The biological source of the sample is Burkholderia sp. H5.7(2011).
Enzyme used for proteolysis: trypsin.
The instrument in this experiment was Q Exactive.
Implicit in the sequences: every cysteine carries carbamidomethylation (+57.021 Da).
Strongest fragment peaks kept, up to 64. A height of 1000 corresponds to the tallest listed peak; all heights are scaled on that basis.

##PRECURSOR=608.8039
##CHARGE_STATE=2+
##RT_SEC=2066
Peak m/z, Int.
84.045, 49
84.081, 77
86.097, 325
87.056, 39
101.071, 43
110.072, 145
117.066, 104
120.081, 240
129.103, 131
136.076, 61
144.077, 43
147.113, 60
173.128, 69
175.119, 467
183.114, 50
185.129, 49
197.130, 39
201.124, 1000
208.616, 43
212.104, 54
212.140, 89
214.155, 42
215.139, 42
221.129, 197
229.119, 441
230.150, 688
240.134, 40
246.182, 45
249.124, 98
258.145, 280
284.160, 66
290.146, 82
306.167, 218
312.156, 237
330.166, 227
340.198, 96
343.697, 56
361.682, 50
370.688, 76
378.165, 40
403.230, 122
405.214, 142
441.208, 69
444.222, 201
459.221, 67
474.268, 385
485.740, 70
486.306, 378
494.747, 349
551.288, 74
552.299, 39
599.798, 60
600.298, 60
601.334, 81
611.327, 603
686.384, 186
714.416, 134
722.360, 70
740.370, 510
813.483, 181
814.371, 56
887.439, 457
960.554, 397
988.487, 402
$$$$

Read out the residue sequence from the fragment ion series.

The precursor ion (m/z 608.8039, charge 2+) has a neutral mass of 1215.593 Da.

For the y series, read from the C-terminus and start from water plus a proton (19.018):
y1 175.119: +156.101 = R
y2 290.146: +115.027 = D
y3 403.230: +113.084 = L/I
y4 474.268: +71.038 = A
y5 611.327: +137.059 = H
y6 740.370: +129.043 = E
y7 887.439: +147.069 = F
y8 988.487: +101.048 = T
How far from the last y ion to MH+? 228.11 = a gap, perhaps D + L/I, or E + V

b fragments, read from the N-terminus, starting with one proton (1.007):
b2 229.119: +228.112 = a gap, perhaps D + L/I, or E + V, or M + P
b3 330.166: +101.047 = T
b? 814.371: +484.205 = a gap, left open
How far from the last b ion to MH+ minus water? 384.22 = a gap, left open

Result: <228.112>TFEHALDR, incomplete where a mass is shown. Mass does not tell L from I, so L stands for either.

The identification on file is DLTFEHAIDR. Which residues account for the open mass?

228.112 Da is DL, whose residues add up to 228.111.
Peptide mass: 1215.588 Da (calculated).

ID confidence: confident
Identified fragments: y1 +R at 175.119, y2 +D at 290.146, y3 +I at 403.230, y4 +A at 474.268, y5 +H at 611.327, y5 2+ at 306.167, y6 +E at 740.370, y6 2+ at 370.688, y7 +F at 887.439, y7 2+ at 444.222, y8 +T at 988.487, y8 2+ at 494.747, y9 2+ +L at 551.288, b2 +DL at 229.119, b3 +T at 330.166, b7 at 814.371, y6-H2O at 722.360, y6-H2O 2+ at 361.682, y8-H2O 2+ at 485.740, b3-H2O at 312.156, b4-H2O at 459.221, a2 at 201.124, parent-H2O 2+ at 599.798, internal-AI at 185.129, internal-LT-H2O at 197.130, internal-LT at 215.139, internal-TF-CO at 221.129, internal-TF at 249.124, internal-TFE at 378.165, imm(E-H2O) at 84.045, imm(L/I) at 86.097, imm(H) at 110.072, imm(F) at 120.081, parent-H2O 2+ isotope at 600.298